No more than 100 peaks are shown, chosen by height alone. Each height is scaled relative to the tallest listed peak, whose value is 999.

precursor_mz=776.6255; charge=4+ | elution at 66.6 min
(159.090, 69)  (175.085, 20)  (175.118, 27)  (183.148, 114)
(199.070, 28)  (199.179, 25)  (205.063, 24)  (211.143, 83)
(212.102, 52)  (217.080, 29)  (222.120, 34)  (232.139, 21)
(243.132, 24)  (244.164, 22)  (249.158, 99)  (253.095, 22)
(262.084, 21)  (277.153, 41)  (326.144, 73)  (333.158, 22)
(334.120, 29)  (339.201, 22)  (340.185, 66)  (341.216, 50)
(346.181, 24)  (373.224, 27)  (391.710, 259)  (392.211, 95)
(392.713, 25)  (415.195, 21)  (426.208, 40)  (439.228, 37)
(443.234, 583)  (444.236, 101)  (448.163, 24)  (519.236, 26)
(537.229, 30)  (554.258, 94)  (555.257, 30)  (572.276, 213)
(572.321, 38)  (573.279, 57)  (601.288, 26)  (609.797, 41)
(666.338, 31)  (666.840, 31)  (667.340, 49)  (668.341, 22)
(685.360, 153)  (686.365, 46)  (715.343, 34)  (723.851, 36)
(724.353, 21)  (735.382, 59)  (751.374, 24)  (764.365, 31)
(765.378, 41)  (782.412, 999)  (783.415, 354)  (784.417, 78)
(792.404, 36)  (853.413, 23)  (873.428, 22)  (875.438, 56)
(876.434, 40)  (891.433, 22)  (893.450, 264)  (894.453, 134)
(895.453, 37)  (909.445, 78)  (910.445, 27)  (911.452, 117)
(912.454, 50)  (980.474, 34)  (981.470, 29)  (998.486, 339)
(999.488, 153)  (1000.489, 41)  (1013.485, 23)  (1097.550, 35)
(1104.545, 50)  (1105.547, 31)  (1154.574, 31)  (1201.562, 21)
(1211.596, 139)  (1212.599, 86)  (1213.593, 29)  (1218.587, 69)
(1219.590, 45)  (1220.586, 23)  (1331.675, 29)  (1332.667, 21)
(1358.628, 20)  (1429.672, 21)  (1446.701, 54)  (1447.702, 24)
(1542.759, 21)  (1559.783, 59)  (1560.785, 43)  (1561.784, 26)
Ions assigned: imm(W) 159.090, y1 175.118, internal PL-CO 183.148, internal SE-H2O 199.070, internal M(+15.99)G 205.063, internal PL 211.143, internal PN 212.102, internal SE 217.080, y4 2+ 222.120, y2 232.139, internal LE 243.132, internal M(+15.99)GG 262.084, internal PNN 326.144, internal WM(+15.99) 334.120, internal EPL 340.185, y3 346.181, b3 373.224, y7 2+ 391.710, y7 2+ M+1 392.211, y7 2+ M+2 392.713, internal DIW 415.195, y4-NH3 426.208, internal PNNI 439.228, y4 443.234, y4 M+1 444.236, internal WM(+15.99)GG 448.163, internal PNNID 554.258, internal PNNID M+1 555.257, y5 572.276, b5 572.321, y5 M+1 573.279, b11-NH3 2+ 601.288, b11 2+ 609.797, b12 2+ 666.338, b12 2+ M+1 666.840, internal PNNIDI 667.340, internal PNNIDI M+1 668.341, y6 685.360, y6 M+1 686.365, b13-NH3 2+ 715.343, b13 2+ 723.851, b13 2+ M+1 724.353, b6 735.382, y7-NH3 765.378, y7 782.412, y7 M+1 783.415, y7 M+2 784.417, b7 792.404, b15 2+ 873.428, b8-H2O 875.438, b8 893.450, b8 M+1 894.453, b8 M+2 895.453, y8 911.452, y8 M+1 912.454, y9-H2O 980.474, y9-H2O M+1 981.470, y9 998.486, y9 M+1 999.488, y9 M+2 1000.489, y10 1097.550, b10 1104.545, b10 M+1 1105.547, y11 1154.574, b11-NH3 1201.562, y12 1211.596, y12 M+1 1212.599, y12 M+2 1213.593, b11 1218.587, b11 M+1 1219.590, b11 M+2 1220.586, b12 1331.675, b12 M+1 1332.667, y13 1358.628, b13-NH3 1429.672, b13 1446.701, b13 M+1 1447.702, b14-NH3 1542.759, b14 1559.783, b14 M+1 1560.785, b14 M+2 1561.784
What it could be:
1) KLMAQYGTPNNIDIWM(+15.99)GGVSEPLEPNGR, confident
Mods: oxidation on M16
Precursor error: -5.6 ppm
Share of listed intensity explained: 91%
Source protein: Myeloperoxidase (Mpo, P11247)
Position in protein: 603-630
Protein's organism: Mus musculus
Stretches of unproven order: K1-M3, A4-Q5, P9-N10

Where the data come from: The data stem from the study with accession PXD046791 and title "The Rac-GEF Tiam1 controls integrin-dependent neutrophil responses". Sample: Mus musculus. The study asks how the Rac-GEF Tiam1 controls neutrophil adhesion, migration and effector responses. Proteins binding nucleotide-free GST-Rac1-G15A were pulled down from fMLP-stimulated wild type and Tiam1 knockout mouse neutrophils and identified by mass spectrometry. Sample conditions: material: neutrophils; treatment: fMLP; bait GST-Rac1-G15A; extract: GST-Rac1-G15A pull-down, high-pH reversed-phase fractions. Digestion protease: trypsin. The instrument was Orbitrap Fusion Lumos, and the fragmentation method was HCD.